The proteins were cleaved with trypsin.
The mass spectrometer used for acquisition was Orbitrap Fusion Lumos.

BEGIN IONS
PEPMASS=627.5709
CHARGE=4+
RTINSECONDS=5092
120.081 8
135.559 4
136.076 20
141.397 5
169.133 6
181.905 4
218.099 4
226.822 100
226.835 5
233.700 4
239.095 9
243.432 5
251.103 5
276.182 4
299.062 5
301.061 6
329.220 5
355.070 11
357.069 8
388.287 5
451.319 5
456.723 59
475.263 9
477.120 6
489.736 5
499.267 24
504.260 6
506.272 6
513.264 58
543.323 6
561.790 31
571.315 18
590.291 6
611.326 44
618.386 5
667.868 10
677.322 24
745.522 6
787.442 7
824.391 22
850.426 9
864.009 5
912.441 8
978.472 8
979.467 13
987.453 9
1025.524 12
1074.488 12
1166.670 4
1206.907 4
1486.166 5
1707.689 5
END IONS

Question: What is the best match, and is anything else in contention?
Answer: {"(tmtpro)-EHPEDIPVLVSYFSDNVSR": "firm, 99%"}

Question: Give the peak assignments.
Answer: 120.081 = imm F, 136.076 = imm Y, 251.103 = int SY, 456.723 = b(5)^2+, 475.263 = y(4), 504.260 = b(6)-H2O^2+, 513.264 = b(6)^2+, 543.323 = a(2), 561.790 = b(7)^2+, 571.315 = b(2), 590.291 = y(5), 611.326 = b(8)^2+, 667.868 = b(9)^2+, 677.322 = y(6), 824.391 = y(7), 912.441 = b(5), 987.453 = y(8), 1025.524 = b(6), 1074.488 = y(9)